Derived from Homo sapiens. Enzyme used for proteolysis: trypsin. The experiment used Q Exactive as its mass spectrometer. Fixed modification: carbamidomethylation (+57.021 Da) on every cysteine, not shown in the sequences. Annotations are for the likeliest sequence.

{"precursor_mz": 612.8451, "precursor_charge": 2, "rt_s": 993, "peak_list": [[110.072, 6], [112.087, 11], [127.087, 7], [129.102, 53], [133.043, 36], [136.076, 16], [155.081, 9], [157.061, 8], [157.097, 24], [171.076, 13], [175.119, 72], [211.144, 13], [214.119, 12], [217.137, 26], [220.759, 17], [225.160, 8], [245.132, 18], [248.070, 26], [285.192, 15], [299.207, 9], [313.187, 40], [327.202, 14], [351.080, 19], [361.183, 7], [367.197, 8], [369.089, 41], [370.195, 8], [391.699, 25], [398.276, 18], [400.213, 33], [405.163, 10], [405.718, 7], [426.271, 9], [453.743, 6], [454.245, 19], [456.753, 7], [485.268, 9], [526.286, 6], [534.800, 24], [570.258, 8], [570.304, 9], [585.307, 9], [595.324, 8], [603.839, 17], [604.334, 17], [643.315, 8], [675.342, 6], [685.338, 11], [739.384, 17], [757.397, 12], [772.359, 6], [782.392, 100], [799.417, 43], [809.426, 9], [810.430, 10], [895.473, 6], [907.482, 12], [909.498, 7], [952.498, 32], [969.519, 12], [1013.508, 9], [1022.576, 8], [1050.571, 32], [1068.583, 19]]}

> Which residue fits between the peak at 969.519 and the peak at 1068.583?
Spacing 99.064 -> valine (V), residue mass 99.068.

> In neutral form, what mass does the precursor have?
1223.676 Da; that is (m/z − 1.00728) times 2.

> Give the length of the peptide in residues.
Number of residues: 12.

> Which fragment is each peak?
112.09 [imm(R-17)], 127.09 [int. PG-28], 129.10 [a2], 155.08 [int. PG], 157.10 [b2], 175.12 [y1], 211.14 [int. LP], 285.19 [a4], 313.19 [b4], 361.18 [y3], 391.70 [y7-17^2+], 398.28 [a5], 400.21 [y7^2+], 426.27 [b5], 456.75 [y8^2+], 485.27 [y9^2+], 526.29 [y10-17^2+], 534.80 [y10^2+], 603.84 [parent-18^2+], 604.33 [parent-17^2+], 685.34 [y6-17], 782.39 [y7-17], 799.42 [y7], 895.47 [y8-17], 952.50 [y9-17], 969.52 [y9], 1022.58 [a11], 1050.57 [b11], 1068.58 [y10]

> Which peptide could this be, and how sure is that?
GVVGLPGQRGER 0.99

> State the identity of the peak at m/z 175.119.
Ion y1 is the peak at m/z 175.119: the last residue (R), charge 1+.

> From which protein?
Collagen alpha-1(I) chain (COL1A1, P02452), residues 959 to 970.

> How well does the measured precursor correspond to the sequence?
Error in ppm: +1.8 (calculated m/z 612.8440).

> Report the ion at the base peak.
m/z 782.392 is identified as y7-17, representing the last 7 residues (PGQRGER), charge 1+ after loss of ammonia.